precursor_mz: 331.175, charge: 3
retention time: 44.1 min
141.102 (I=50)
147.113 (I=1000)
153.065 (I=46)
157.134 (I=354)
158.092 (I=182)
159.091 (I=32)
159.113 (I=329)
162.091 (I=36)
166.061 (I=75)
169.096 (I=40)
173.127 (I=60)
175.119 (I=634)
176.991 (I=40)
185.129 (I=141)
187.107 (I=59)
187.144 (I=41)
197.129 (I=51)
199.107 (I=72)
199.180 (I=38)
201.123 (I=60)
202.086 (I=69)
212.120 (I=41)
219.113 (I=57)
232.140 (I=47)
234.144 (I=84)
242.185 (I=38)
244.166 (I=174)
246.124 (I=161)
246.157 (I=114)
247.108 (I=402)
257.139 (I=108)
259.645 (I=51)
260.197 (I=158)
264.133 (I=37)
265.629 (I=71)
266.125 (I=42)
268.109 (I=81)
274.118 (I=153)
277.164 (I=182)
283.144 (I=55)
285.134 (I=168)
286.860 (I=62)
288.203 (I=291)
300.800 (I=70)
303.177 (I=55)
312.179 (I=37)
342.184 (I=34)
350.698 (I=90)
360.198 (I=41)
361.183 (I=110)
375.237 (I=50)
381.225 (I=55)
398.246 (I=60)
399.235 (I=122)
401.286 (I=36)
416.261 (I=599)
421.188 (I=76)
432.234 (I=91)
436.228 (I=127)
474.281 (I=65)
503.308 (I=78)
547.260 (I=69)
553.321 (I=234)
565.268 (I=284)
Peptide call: QYFHQLR
Assignment confidence: 0.99
Close rivals: n/a
Theoretical neutral mass: 990.5035 Da
Matched intensity: 33%
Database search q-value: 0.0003
Protein: Leucine-rich PPR motif-containing protein, mitochondrial (Lrpprc, Q5SGE0)
Position in protein: 605-611
Species: Rattus norvegicus
Order not fixed by the main ion series: none
Annotation:
158.092	y1-17
175.119	y1
264.133	a2
274.118	b2-18
277.164	y4^2
288.203	y2
342.184	y5-17^2
350.698	y5^2
399.235	y3-17
416.261	y3
421.188	b3-18
432.234	y6^2
553.321	y4

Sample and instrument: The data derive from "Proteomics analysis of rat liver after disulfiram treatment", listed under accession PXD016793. In terms of species, the sample is from Rattus norvegicus. Sample conditions: strain: Sprague-Dawley; material: liver; treatment: disulfiram; dose: 100 mg/kg body weight; medium: standard diet; time: 12 weeks. The proteins were cleaved with trypsin. Fragmentation: HCD; instrument: Q Exactive.